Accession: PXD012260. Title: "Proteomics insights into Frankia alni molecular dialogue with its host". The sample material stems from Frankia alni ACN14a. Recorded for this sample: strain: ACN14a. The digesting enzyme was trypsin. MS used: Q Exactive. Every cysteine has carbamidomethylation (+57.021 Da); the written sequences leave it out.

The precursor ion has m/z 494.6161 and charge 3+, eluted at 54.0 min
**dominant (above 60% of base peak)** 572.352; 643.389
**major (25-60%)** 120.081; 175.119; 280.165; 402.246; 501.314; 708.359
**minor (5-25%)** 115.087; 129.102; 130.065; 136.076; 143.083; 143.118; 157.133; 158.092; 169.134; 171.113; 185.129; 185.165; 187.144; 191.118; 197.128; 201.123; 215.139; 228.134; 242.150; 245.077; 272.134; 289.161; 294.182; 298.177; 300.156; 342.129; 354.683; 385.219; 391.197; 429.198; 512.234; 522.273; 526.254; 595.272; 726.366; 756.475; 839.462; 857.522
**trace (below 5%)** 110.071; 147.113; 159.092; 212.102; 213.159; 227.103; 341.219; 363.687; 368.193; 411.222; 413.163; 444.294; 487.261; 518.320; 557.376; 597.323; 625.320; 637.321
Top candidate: IADEPVTIAAVLNR
Match probability: 99%
Modified residues: none | Calculated mass: 1480.8249 Da | Share of listed intensity explained: 79%
Explained peaks:
ion	m/z
internal AA-CO	115.087
internal AA	143.083
internal AV-CO	143.118
a_2	157.133
y_1-NH3	158.092
internal PV-CO	169.134
internal AV	171.113
y_1	175.119
b_2	185.129
internal VL-CO	185.165
internal TI-CO	187.144
internal PV	197.128
internal VT	201.123
internal VL	213.159
internal TI	215.139
internal EP	227.103
internal LN	228.134
internal AAV	242.150
internal DE	245.077
y_2-NH3	272.134
internal PVT-H2O	280.165
y_2	289.161
internal PVT	298.177
b_3	300.156
internal DEP	342.129
y_3-NH3	385.219
y_3	402.246
b_4	429.198
y_4	501.314
y_10-H2O++	518.320
b_5	526.254
y_5	572.352
a_6	597.323
b_6	625.320
y_6	643.389
b_7-H2O	708.359
b_7	726.366
y_7	756.475
y_8	857.522